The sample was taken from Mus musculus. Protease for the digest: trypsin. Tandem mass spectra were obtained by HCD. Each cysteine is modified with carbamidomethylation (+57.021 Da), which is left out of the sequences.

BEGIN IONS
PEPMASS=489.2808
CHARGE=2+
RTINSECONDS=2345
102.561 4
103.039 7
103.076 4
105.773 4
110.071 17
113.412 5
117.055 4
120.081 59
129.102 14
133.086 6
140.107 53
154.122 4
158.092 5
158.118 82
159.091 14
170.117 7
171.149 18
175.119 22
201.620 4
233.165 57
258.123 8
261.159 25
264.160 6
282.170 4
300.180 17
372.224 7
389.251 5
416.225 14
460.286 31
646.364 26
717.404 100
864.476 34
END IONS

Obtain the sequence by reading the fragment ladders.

The neutral mass calculated from the precursor m/z 489.2808 and charge 2+ is 976.547 Da.

y series from the C-terminal end, starting value H2O + H+ (19.018):
y1 175.119: +156.101 = R
y3 389.251: +214.132 = possibly L/I + T
y4 460.286: +71.035 = A
y5 646.364: +186.078 = W
y6 717.404: +71.040 = A
y7 864.476: +147.072 = F
What remains between the final y ion and the whole peptide (MH+)? 113.08 = L/I

What the steps support is LFAWA[gap 214.132]R; they leave the rest open. Leu and Ile weigh the same, so both are written L.

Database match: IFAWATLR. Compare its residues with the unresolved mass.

- TL: calculated 214.132, observed 214.132
Calculated mass 976.549 Da; observed 976.547 Da.

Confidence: 99%
Marked peaks: 120.081 (imm(F)), 158.092 (y(1)-NH3), 159.091 (imm(W)), 175.119 (y(1)), 233.165 (a(2)), 258.123 (internal AW), 261.159 (b(2)), 372.224 (y(3)-NH3), 389.251 (y(3)), 460.286 (y(4)), 646.364 (y(5)), 717.404 (y(6)), 864.476 (y(7))